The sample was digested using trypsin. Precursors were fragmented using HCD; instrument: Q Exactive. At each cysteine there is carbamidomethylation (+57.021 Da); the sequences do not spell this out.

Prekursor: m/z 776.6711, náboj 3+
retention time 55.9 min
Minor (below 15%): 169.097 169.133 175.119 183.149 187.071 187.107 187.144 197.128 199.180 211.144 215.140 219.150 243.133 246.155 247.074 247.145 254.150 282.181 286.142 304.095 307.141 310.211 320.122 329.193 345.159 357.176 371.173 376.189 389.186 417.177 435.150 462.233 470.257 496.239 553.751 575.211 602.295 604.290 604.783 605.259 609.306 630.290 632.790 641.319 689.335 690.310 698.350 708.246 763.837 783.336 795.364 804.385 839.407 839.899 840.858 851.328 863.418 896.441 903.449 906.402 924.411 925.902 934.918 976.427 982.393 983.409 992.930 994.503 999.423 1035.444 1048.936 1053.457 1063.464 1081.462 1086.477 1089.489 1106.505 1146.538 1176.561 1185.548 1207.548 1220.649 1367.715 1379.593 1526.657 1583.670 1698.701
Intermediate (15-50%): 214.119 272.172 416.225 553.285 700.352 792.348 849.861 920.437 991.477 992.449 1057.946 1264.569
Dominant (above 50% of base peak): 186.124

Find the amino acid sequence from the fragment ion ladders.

Precursor m/z = 776.6711, charge = 3+, neutral mass = 2326.991 Da.

Series: y; read from: C-terminus; start: water plus a proton (19.018):
y1 175.119: +156.101 = R
y2 272.172: +97.053 = P
y3 329.193: +57.021 = G
y4 416.225: +87.032 = S
y5 553.285: +137.060 = H
y6 700.352: +147.067 = F
y7 863.418: +163.066 = Y
y8 920.437: +57.019 = G
y9 991.477: +71.040 = A
y10 1106.505: +115.028 = D
y11 1207.548: +101.043 = T
y12 1264.569: +57.021 = G
y13 1379.593: +115.024 = D
y14 1526.657: +147.064 = F
y15 1583.670: +57.013 = G
y16 1698.701: +115.031 = maybe D
Gap between the last y ion and the whole peptide (MH+): 629.30 = a stretch of undetermined residues

Take a proton (1.007) as the start and read the b series from the N-terminus:
b2 214.119: +213.112 = a gap consistent with G + R, or N + V
b3 345.159: +131.040 = M
b? 630.290: +285.131 = a gap consistent with E + R, or V + W

These steps get as far as [213.112]M[285.131][115.031]GFDGTDAGYFHSGPR, leaving the gaps open.

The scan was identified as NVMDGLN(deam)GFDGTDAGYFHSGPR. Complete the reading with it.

NV accounts for the 213.112 gap (calc. 213.111).
DGL accounts for the 285.131 gap (calc. 285.132).
N(deam) accounts for the 115.031 gap (calc. 115.027).
The peptide's calculated mass is 2326.991 Da.

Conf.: very high
Interpreted peaks:
- 175.119: y1
- 272.172: y2
- 329.193: y3
- 416.225: y4
- 553.285: y5
- 700.352: y6
- 863.418: y7
- 920.437: y8
- 991.477: y9
- 496.239: y9++
- 1106.505: y10
- 553.751: y10++
- 1207.548: y11
- 1264.569: y12
- 632.790: y12++
- 1379.593: y13
- 690.310: y13++
- 1526.657: y14
- 763.837: y14++
- 1583.670: y15
- 792.348: y15++
- 1698.701: y16
- 849.861: y16++
- 906.402: y17++
- 934.918: y18++
- 1057.946: y20++
- 214.119: b2
- 345.159: b3
- 630.290: b6
- 783.336: y15-H2O++
- 840.858: y16-H2O++
- 925.902: y18-H2O++
- 1048.936: y20-H2O++
- 186.124: a2
- 602.295: a6
- 187.071: int(DA)
- 247.074: int(MD)
- 286.142: int(DGL)
- 304.095: int(MDG)
- 320.122: int(N(deam)GF)
- 417.177: int(MDGL)
- 435.150: int(N(deam)GFD)